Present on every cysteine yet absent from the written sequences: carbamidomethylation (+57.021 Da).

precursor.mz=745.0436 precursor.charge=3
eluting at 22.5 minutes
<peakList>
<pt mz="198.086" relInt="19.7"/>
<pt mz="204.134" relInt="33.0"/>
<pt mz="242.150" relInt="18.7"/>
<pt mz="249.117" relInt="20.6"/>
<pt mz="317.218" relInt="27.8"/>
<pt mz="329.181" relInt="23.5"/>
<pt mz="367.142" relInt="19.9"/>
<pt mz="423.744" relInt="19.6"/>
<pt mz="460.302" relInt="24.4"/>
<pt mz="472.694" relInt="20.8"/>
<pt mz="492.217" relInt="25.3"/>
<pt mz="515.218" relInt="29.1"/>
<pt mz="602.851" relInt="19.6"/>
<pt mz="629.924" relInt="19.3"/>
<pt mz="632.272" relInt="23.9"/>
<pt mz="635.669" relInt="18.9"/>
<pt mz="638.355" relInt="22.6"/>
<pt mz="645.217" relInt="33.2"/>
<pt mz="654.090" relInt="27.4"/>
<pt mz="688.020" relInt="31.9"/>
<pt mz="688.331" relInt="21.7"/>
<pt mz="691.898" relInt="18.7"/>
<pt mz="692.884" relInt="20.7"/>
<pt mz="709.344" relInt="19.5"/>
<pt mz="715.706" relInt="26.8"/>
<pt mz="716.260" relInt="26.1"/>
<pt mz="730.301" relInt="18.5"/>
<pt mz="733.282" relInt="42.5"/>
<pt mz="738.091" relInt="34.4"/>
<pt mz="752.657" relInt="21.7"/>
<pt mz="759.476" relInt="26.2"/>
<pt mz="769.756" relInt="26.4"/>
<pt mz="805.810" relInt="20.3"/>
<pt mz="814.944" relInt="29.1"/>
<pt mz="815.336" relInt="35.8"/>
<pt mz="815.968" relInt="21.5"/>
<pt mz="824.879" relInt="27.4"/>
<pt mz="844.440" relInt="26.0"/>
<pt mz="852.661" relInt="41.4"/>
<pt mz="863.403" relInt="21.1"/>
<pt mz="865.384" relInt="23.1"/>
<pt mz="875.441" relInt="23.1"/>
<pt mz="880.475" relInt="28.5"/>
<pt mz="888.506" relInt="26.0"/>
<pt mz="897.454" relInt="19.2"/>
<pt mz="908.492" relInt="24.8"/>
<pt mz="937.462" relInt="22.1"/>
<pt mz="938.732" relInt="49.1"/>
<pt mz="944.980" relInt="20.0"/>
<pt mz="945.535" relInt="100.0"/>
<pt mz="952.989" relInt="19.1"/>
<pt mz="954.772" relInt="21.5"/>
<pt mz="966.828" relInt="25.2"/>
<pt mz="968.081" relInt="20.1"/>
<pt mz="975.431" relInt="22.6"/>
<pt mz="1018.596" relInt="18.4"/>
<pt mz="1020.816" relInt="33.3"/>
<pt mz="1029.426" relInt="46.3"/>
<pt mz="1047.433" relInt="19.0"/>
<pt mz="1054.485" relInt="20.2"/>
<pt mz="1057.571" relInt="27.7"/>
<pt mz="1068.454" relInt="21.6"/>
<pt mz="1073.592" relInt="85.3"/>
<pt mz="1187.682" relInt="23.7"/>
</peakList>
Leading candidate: QAEM(ox)EGAVQSIQGELSK(gg)LGK [50%] / QAEM(ox)EGAVQSIQGELSKLGK(gg) [45%]
From protein: Caveolae-associated protein 1 (CAVIN1, Q6NZI2)
Residues: 79-98
Precursor neutral mass: 2232.109 Da
Interpreted peaks, assuming the first: y_2 = 204.134 | y_3 = 317.218 | y_6 = 759.476 | y_7 = 888.506 | y_8 = 945.535 | y_9 = 1073.592 | y_15^2+ = 814.944 | y_17^2+ = 952.989 | b_7 = 733.282 | b_10 = 1047.433 | b_6-17 = 645.217 | b_7-17 = 716.260 | b_10-18 = 1029.426 | internal QSI = 329.181

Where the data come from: Sample: Homo sapiens. Sample details: treatment: vehicle (DMSO). Protease: trypsin. The peptide ions were fragmented by HCD; the mass spectrometer was Orbitrap Fusion Lumos.